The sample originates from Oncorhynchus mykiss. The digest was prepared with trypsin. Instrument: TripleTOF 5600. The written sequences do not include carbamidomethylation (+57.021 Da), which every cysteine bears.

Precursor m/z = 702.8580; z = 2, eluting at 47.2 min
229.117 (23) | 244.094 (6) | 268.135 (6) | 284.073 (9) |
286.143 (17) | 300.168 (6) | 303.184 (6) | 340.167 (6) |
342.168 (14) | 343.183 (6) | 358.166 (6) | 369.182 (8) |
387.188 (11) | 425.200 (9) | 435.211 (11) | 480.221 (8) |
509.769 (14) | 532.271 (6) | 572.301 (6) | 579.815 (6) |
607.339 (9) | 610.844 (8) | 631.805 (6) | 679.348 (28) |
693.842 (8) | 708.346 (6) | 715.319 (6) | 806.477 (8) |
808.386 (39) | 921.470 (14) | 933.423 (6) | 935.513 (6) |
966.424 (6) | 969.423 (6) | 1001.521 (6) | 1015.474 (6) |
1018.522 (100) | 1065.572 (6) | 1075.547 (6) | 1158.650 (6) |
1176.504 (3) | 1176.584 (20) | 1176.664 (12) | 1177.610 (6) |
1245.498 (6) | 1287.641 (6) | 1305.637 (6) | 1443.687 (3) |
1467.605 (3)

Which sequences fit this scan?
VEGTPLEFTQQR
Probability correct: 0.99

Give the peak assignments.
y4 532.27 | y5 679.35 | y6 808.39 | y7 921.47 | y8 1018.52 | y8²⁺ 509.77 | y10 1176.58 | y11 1305.64 | b2 229.12 | b3 286.14 | b4 387.19 | y11-H2O 1287.64 | b4-H2O 369.18 | b7-H2O 708.35 | precursor-H2O²⁺ 693.84

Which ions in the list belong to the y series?
y4, y5, y6, y7, y8, y10 and y11.

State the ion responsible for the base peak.
At m/z 1018.522: y8, corresponding to the last 8 residues (PLEFTQQR), charge 1+.

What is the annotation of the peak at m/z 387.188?
Peak m/z 387.188 -> b4: the first 4 residues (VEGT), charge 1+.

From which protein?
NADH dehydrogenase [ubiquinone] 1 beta subcomplex subunit 3 (ndufb3, A0A8K9XZ81), residues 19 to 30.